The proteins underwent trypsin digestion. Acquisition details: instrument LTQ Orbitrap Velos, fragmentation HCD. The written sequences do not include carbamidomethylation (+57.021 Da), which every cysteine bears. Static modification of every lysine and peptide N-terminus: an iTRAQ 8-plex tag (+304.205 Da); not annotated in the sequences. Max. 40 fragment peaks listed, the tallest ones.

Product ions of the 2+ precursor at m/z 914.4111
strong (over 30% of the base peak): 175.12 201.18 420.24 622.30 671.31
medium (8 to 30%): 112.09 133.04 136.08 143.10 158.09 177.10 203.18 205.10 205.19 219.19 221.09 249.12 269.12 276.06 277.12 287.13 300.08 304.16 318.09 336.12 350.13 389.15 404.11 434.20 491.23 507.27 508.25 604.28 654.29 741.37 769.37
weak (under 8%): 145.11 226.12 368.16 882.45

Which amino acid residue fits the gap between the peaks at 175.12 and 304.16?
Delta = 129.04; match: glutamate (E) (residue mass 129.04).

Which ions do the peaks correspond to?
175.12: y1 +R, 304.16: y2 +E, 508.25: y4 +GF, 671.31: y5 +Y, 420.24: b1 +D, 507.27: b2 +S, 622.30: b3 +D, 769.37: b4 +F, 882.45: b5 +L, 158.09: y1-NH3, 287.13: y2-NH3, 434.20: y3-NH3, 491.23: y4-NH3, 654.29: y5-NH3, 604.28: b3-H2O, 741.37: a4, 177.10: internal-GF-CO, 205.10: internal-GF, 221.09: internal-YG, 249.12: internal-FE-CO, 276.06: internal-CD, 277.12: internal-FE, 336.12: internal-DYG, 350.13: internal-SDF, 368.16: internal-YGF, 389.15: internal-LCD, 112.09: immonium R-NH3, 133.04: immonium C(cam), 136.08: immonium Y

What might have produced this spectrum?
1. DSDFLCDYGFER, probability 0.99

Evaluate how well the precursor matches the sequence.
Compared with the calculated m/z (914.4117), the error amounts to -0.6 ppm.